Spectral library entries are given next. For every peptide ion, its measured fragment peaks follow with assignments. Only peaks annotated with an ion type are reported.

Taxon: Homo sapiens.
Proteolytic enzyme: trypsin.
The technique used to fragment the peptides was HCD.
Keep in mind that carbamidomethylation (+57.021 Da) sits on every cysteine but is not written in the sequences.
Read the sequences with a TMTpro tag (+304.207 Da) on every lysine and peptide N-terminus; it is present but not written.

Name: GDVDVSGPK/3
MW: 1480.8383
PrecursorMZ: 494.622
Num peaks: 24
117.066 14 int SG-CO
145.060 19 int SG
155.081 36 int GP
169.097 27 int VS-H2O
187.107 46 int VS
215.102 19 int DV
274.690 437 y2²⁺
303.202 38 y3²⁺
305.215 42 tag ion
362.237 23 b1
451.321 432 y1
477.264 299 b2
548.375 256 y2
576.332 186 b3
605.395 137 y3
673.349 11 b4-H2O
674.415 17 y4-H2O
691.359 999 b4
692.430 116 y4
762.433 24 a5
790.427 61 b5
859.447 13 b6-H2O
877.459 30 b6
934.480 14 b7
Probability correct: 99%

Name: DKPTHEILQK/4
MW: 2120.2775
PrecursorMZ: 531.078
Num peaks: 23
110.071 915 immonium H
239.114 21 int TH
267.109 38 int HE
281.680 41 y2-NH3²⁺
305.215 104 tag ion
396.573 310 b5³⁺
420.242 110 b1
426.776 269 b2²⁺
439.587 691 b6³⁺
451.320 408 y1
475.302 44 b3²⁺
477.281 84 b7³⁺
516.821 249 b4-H2O²⁺
525.826 999 b4²⁺
561.368 48 y2-H2O
562.352 187 y2-NH3
579.378 367 y2
594.356 290 b5²⁺
658.876 235 b6²⁺
692.463 326 y3
715.417 53 b7²⁺
805.547 94 y4
934.589 30 y5
Probability correct: 99%

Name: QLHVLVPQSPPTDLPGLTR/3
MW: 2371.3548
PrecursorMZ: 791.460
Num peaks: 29
110.071 574 immonium H
171.113 128 int GL
175.119 166 y1
181.097 238 int PT-H2O
198.123 133 int PQ-CO
199.107 121 int PT
226.118 199 int PQ
305.215 132 tag ion
313.151 89 int PQS
342.212 999 b3²⁺
391.747 477 b4²⁺
433.274 161 b1
448.289 248 b5²⁺
533.798 161 y10²⁺
543.324 121 y5
546.357 336 b2
656.408 375 y6
683.416 243 b3
782.486 148 b4
895.570 162 b5
969.536 133 y9
970.535 146 y9 13C
994.637 101 b6
1066.586 241 y10
1067.589 243 y10 13C
1153.614 128 y11
1154.620 134 y11 13C
1378.730 285 y13
1379.733 383 y13 13C
Probability correct: 99%

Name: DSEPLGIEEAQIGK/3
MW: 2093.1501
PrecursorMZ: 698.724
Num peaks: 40
143.118 119 int LG-CO
171.113 78 int LG
183.149 39 int PL-CO
200.103 87 int AQ
211.144 26 int PL
231.097 34 int EE-CO
241.082 77 int EE-H2O
243.134 54 int IE
259.092 178 int EE
268.165 85 int PLG
300.155 42 int GIE
305.215 49 tag ion
311.135 30 int EAQ-H2O
312.118 39 int EEA-H2O
329.146 30 int EAQ
330.129 33 int EEA
420.242 86 b1
429.198 25 int GIEE
451.321 181 y1
507.274 65 b2
508.342 999 y2
510.291 41 int PLGIE
608.321 67 a3
618.305 65 b3-H2O
621.425 353 y3
636.316 725 b3
639.333 30 int PLGIEE
732.457 86 y4-NH3
733.370 73 b4
749.484 103 y4
818.458 76 a5
820.522 58 y5
846.452 342 b5
885.465 33 b6-H2O
903.474 934 b6
988.564 55 a7
1016.557 220 b7
1145.600 80 b8
1274.645 43 b9
1345.682 32 b10
Probability correct: 99%

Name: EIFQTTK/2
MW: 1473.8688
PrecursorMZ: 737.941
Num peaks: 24
120.081 56 immonium F
276.133 45 int FQ
305.215 329 tag ion
406.262 157 a1
434.257 999 b1
451.321 478 y1
519.347 127 a2
547.340 491 b2
552.366 302 y2
653.415 445 y3
666.414 101 a3
694.409 419 b3
728.937 58 parent-H2O²⁺
729.438 68 parent-H2O²⁺ 13C
764.448 80 y4-NH3
781.473 227 y4
794.468 94 a4
822.468 403 b4
905.499 61 b5-H2O
923.516 171 b5
928.539 291 y5
1006.549 47 b6-H2O
1024.560 106 b6
1041.629 170 y6
Probability correct: 99%